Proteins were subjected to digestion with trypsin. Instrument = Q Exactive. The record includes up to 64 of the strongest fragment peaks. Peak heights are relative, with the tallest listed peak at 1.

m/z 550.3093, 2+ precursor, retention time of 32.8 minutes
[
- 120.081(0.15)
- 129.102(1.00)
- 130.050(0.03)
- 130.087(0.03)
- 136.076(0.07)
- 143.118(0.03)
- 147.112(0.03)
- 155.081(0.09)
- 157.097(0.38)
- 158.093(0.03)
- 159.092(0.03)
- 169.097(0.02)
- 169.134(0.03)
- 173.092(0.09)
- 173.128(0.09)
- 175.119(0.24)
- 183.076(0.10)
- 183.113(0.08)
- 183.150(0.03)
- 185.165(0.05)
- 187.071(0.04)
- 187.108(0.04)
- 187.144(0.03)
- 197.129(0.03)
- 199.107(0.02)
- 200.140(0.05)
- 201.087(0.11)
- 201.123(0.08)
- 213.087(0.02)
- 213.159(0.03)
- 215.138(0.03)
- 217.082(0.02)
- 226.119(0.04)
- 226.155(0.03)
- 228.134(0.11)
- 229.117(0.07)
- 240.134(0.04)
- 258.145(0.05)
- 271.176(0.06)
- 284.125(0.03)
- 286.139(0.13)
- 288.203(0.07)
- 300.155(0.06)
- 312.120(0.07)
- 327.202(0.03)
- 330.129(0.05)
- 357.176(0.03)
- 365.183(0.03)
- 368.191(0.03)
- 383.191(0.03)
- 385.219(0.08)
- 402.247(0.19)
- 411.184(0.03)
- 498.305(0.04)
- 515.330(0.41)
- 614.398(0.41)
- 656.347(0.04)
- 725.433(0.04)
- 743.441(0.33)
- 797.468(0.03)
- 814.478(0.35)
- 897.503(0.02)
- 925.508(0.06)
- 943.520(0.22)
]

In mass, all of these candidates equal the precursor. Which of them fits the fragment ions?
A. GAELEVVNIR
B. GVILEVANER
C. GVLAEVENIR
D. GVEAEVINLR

It's D: GVEAEVINLR. Count the b and y ions that match: 4 for A, 4 for B, 6 for C and 12 for D.

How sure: 0.99
Fragment annotation: y1+ (175.12) | y2+ (288.20) | y3+ (402.25) | y4+ (515.33) | y5+ (614.40) | y6+ (743.44) | y7+ (814.48) | y8+ (943.52) | b2+ (157.10) | b3+ (286.14) | b4+ (357.18) | b9+ (925.51) | y1-NH3+ (158.09) | y2-NH3+ (271.18) | y3-NH3+ (385.22) | y4-NH3+ (498.31) | y6-H2O+ (725.43) | a2+ (129.10) | a3+ (258.15) | a9+ (897.50) | int EA-CO (173.09) | int EA-H2O (183.08) | int VI-CO (185.17) | int IN-CO (200.14) | int EA (201.09) | int VE-CO (201.12) | int VI (213.16) | int IN (228.13) | int VE (229.12) | int VEA (300.16) | int EAE-H2O (312.12) | int VIN (327.20) | int EAE (330.13)